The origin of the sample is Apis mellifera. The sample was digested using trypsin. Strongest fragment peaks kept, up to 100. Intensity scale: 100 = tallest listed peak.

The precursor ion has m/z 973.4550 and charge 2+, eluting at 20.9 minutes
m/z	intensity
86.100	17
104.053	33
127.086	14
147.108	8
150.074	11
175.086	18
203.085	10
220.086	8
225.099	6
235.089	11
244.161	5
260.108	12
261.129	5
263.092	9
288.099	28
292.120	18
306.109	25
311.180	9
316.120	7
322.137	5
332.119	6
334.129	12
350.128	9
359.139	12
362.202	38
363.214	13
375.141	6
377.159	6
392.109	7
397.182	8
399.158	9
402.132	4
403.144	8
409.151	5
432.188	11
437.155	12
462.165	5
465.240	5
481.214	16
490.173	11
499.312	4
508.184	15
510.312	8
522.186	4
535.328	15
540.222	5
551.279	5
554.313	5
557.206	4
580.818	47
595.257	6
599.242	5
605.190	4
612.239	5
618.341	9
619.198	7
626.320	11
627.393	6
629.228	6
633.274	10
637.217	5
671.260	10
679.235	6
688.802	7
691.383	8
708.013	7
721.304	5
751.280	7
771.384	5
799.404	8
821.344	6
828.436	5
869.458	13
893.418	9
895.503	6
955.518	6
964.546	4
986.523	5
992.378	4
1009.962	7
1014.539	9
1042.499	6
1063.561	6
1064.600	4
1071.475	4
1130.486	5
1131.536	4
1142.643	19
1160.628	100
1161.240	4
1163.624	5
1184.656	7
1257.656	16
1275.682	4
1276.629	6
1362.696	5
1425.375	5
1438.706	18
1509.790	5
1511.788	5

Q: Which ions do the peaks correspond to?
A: [(147.11, "y1"), (362.20, "y4"), (626.32, "y6"), (895.50, "y9"), (1063.56, "y11"), (1160.63, "y12"), (580.82, "y12 2+"), (1275.68, "y13"), (1438.71, "y14"), (1509.79, "y15"), (306.11, "b3"), (437.16, "b4"), (508.18, "b5"), (671.26, "b6"), (1142.64, "y12-H2O"), (1257.66, "y13-H2O"), (288.10, "b3-H2O"), (490.17, "b5-H2O"), (409.15, "a4"), (175.09, "internal-MA-CO"), (203.09, "internal-MA"), (235.09, "internal-MM-CO"), (263.09, "internal-MM"), (322.14, "internal-TYG"), (334.13, "internal-MMA"), (350.13, "internal-AYD"), (535.33, "internal-PPAGLV"), (104.05, "immonium M")]

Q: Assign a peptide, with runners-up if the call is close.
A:
  SSMMAYDPPAGLVTYGASK	secure

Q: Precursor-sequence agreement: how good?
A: The m/z should be 973.4553 in theory, so the error is -0.4 ppm.

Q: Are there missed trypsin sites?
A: Zero missed sites.

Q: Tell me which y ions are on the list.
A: y1, y4, y6, y9, y11, y12, y13, y14 and y15.

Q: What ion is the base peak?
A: The peak at m/z 1160.628 is the ion y12, which here means the last 12 residues (PPAGLVTYGASK), charge 1+.